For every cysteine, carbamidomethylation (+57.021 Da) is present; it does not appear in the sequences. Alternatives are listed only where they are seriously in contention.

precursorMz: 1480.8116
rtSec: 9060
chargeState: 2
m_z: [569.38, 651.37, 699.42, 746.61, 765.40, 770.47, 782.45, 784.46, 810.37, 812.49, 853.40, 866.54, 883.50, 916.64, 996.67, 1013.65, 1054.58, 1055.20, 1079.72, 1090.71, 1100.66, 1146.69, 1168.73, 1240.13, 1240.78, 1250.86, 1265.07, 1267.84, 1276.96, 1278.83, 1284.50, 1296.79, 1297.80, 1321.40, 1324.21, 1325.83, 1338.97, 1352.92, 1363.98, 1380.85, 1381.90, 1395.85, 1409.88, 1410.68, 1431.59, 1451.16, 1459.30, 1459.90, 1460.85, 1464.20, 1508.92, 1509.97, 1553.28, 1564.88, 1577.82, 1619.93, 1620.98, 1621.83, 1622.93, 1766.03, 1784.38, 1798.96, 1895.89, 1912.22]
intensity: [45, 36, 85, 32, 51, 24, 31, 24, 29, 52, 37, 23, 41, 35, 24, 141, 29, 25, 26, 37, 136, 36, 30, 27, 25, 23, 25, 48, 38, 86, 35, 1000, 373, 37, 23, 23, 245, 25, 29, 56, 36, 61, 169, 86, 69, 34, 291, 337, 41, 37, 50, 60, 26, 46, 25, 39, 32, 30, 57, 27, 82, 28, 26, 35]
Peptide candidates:
- [Carbamyl]-GALPTWLAPVQFQVIPVSPAVHLDYAK, 80%
- other, 20%
Observed mass: 2959.609 Da
Assignments: y(8) at 916.64, y(9) at 1013.65, y(10) at 1100.66, y(12) at 1296.79, y(13) at 1409.88, y(14) at 1508.92, y(17) at 1912.22, y(21)^2+ at 1146.69, y(24)^2+ at 1338.97, b(7) at 782.45, b(8) at 853.40, y(9)-NH3 at 996.67, y(12)-H2O at 1278.83, y(15)-NH3 at 1619.93, y(16)-H2O at 1766.03, b(6)-H2O at 651.37, y(12) isotope at 1297.80, y(13) isotope at 1410.68, y(15)-NH3 isotope at 1620.98

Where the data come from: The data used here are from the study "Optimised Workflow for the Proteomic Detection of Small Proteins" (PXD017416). The sample was obtained from Bacillus subtilis subsp. subtilis str. 168. The sample: strain: 168 trp+; material: cells; extract: Lys-C digest; method: LTQ Orbitrap Elite, CID. Tandem mass spectra were obtained by CID. Fragment m/z values are accurate only to about 0.5.